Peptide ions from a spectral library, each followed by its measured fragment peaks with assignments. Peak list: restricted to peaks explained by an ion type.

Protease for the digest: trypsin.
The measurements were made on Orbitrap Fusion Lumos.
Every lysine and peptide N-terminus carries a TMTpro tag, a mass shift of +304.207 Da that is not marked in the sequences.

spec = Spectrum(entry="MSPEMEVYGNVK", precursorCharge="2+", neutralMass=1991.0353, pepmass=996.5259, peaks=[(1556.7937,0.282,"y11"),(1469.7650,0.482,"y10"),(1442.6616,0.226,"b10"),(1414.6737,0.138,"a10"),(1271.6035,0.338,"b8"),(1112.6221,0.281,"y7"),(1108.5356,0.589,"b7"),(1009.4630,0.830,"b6"),(988.0128,0.163,"precursor-NH3^2"),(983.5828,0.330,"y6"),(981.4648,0.192,"a6"),(884.5152,0.852,"y5"),(880.4225,0.245,"b5"),(749.3863,0.299,"b4"),(721.4524,0.793,"y4"),(664.4296,0.249,"y3"),(550.3875,0.444,"y2"),(523.2863,0.734,"b2"),(495.2937,0.114,"a2"),(487.1863,0.120,"internal PEME"),(451.3203,0.975,"y1"),(436.2538,1.000,"b1"),(408.2603,0.283,"a1"),(305.2148,0.399,"tag ion")])
ID confidence: very high, 99%

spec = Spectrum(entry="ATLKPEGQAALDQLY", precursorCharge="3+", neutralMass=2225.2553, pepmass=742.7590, peaks=[(1248.7792,0.013,"b6"),(1022.6885,0.032,"b4"),(966.5577,0.051,"b13^2"),(902.5245,0.241,"b12^2"),(875.4811,0.029,"y13^2"),(845.0115,0.064,"b11^2"),(788.4700,0.423,"b10^2"),(752.9518,0.273,"b9^2"),(717.4327,0.235,"b8^2"),(653.4020,0.079,"b7^2"),(624.8948,0.116,"b6^2"),(590.3831,0.038,"b3"),(511.8456,1.000,"b4^2"),(483.2193,0.031,"internal PEGQA"),(477.2999,0.022,"b2"),(412.1817,0.077,"internal PEGQ"),(405.2122,0.013,"y3-H2O"),(376.2509,0.039,"b1"),(357.1760,0.044,"internal LDQ"),(305.2144,0.030,"tag ion"),(295.1647,0.039,"y2"),(284.1245,0.025,"internal PEG"),(257.1240,0.016,"internal GQA"),(244.0922,0.053,"internal DQ"),(229.1180,0.021,"internal LD"),(227.1023,0.022,"internal PE"),(136.0756,0.034,"imm Y")])
ID confidence: very high, 99%